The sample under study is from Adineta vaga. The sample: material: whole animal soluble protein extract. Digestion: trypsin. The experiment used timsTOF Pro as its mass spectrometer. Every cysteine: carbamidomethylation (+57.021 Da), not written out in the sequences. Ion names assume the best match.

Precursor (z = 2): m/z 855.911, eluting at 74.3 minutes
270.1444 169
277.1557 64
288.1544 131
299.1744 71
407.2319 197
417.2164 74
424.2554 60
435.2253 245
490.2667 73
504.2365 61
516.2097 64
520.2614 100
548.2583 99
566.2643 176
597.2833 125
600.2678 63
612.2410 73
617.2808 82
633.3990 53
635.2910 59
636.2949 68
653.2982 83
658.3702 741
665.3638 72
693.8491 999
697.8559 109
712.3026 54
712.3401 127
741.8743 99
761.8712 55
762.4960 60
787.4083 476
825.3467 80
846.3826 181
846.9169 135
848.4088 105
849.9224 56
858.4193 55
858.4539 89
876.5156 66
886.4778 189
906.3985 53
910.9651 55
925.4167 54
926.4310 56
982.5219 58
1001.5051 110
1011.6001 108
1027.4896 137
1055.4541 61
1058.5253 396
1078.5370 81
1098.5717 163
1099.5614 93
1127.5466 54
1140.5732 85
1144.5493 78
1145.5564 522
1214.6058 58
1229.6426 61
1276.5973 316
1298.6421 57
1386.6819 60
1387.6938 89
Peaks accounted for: b3-18 270.1444; b3 288.1544; a4 407.2319; b4-18 417.2164; b4 435.2253; b5-18 548.2583; b5 566.2643; b6-18 635.2910; b6 653.2982; y5 658.3702; y12^2 712.3401; y13^2 761.8712; y6 787.4083; b8 825.3467; y7 886.4778; b9-18 906.3985; y8 1001.5051; y9 1058.5253; y10-18 1127.5466; y10 1145.5564; y11 1276.5973
Best match: STVFMSGDVEPWSIR
ID confidence: 0.99
Molecular formula: C76H115N19O24S | Calculated mass: 1709.8083 Da | Explained intensity: 50% | Cleavages seen: 9 of 14 | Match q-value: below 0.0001 | Neutral mass: 1709.807 Da | Order not fixed by the main ion series: S1-T2, P11-R15